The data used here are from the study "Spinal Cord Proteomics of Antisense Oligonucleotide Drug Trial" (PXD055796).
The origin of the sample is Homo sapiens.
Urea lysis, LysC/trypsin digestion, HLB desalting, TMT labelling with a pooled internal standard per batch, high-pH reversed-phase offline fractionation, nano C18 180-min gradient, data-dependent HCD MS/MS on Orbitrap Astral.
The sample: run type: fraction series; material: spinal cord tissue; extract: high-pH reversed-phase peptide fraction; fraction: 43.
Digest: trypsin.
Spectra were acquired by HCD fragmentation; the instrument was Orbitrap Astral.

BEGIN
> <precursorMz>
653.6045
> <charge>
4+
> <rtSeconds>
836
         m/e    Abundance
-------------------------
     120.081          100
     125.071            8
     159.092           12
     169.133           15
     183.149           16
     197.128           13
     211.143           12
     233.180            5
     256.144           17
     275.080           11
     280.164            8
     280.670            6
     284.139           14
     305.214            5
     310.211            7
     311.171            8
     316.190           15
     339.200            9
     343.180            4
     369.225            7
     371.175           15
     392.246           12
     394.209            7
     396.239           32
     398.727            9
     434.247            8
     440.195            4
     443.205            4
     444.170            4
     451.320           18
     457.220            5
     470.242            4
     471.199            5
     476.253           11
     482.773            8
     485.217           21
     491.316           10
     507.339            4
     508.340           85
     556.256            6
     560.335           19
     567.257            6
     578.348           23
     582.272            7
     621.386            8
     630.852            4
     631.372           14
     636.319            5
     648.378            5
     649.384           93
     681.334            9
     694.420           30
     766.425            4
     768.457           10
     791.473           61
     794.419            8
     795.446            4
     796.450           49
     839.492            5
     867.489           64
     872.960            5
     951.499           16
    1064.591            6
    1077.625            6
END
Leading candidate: [TMTpro]-SVSAFAPIC[Carbamidomethyl]NPVLC[Carbamidomethyl]PWGK[TMTpro], probability 0.99
Molecular formula: C107[13C]14H189N25[15N]4O30S2 | Monoisotopic mass: 2610.3948 Da | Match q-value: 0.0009 | Protein: S-formylglutathione hydrolase (ESD, P10768) | Neutral mass: 2610.389 Da | Order not shown by the fragments: P7-I8, C9-N10, P11-V12
Ions assigned:
ion	m/z
imm. F	120.081
b4	649.384
y2	508.340
b6	867.489
y4	791.473
b5	796.450
y4(2+)	396.239
y3	694.420
b3	578.348
internal PIC[Carbamidomethyl]N	485.217
b3-H2O	560.335
y1	451.320
internal PW-CO	256.144
internal PI-CO	183.149
y5	951.499
internal PIC[Carbamidomethyl]	371.175
internal PV-CO	169.133
internal PW	284.139
b4-H2O	631.372
internal PV	197.128
imm. W	159.092
internal PI	211.143
b1	392.246
y5(2+)	476.253
internal C[Carbamidomethyl]N	275.080
b2	491.316
a5	768.457
y3-NH3(2+)	339.200
internal PIC[Carbamidomethyl]NPV	681.334
internal NPV	311.171
a4	621.386
internal PIC[Carbamidomethyl]NP	582.272
internal PVL	310.211
y6	1064.591
b8	1077.625
a6	839.492
y12(2+)	872.960
internal C[Carbamidomethyl]NPV	471.199
whole tag	305.214
internal PVLC[Carbamidomethyl]	470.242
internal C[Carbamidomethyl]PW	444.170
y8(2+)	630.852